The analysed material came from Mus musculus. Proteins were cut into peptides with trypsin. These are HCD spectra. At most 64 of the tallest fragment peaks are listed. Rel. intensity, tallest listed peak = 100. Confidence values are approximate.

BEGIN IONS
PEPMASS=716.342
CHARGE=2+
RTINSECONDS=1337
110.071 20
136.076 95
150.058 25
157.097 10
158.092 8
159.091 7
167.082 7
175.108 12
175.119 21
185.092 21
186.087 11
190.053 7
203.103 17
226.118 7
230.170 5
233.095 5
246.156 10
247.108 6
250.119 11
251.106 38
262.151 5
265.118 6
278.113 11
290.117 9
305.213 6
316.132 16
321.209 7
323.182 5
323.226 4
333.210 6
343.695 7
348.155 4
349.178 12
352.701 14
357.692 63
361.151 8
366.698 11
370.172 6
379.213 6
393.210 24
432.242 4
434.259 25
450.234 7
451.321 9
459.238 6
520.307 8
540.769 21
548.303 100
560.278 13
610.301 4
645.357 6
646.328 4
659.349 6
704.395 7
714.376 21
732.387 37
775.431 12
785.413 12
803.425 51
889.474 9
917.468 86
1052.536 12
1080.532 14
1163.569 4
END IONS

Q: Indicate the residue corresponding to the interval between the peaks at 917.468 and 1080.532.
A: Observed difference: 163.064. Matching residue: tyrosine (Y). Residue mass: 163.063.

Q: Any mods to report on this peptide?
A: Yes. To report: a TMTpro tag on the N-terminus.

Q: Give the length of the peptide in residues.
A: 10 residues in total.

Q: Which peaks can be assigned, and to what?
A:
150.06,y1
251.11,y2
434.26,b1
548.30,b2
645.36,b3
732.39,b4
803.43,b5
917.47,b6
1080.53,b7
233.10,y2-H2O
714.38,b4-H2O
785.41,b5-H2O
1163.57,b8-H2O
520.31,a2
704.40,a4
775.43,a5
889.47,a6
1052.54,a7
157.10,PS-CO internal
158.09,AN-CO internal
167.08,PS-H2O internal
175.11,TT-CO internal
185.09,PS internal
186.09,AN internal
203.10,TT internal
247.11,YT-H2O internal
250.12,NY-CO internal
265.12,YT internal
278.11,NY internal
370.17,NPSA internal
136.08,imm Y
305.21,tag ion

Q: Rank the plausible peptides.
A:
- (+304.21)-ENPSANYTTM: 99%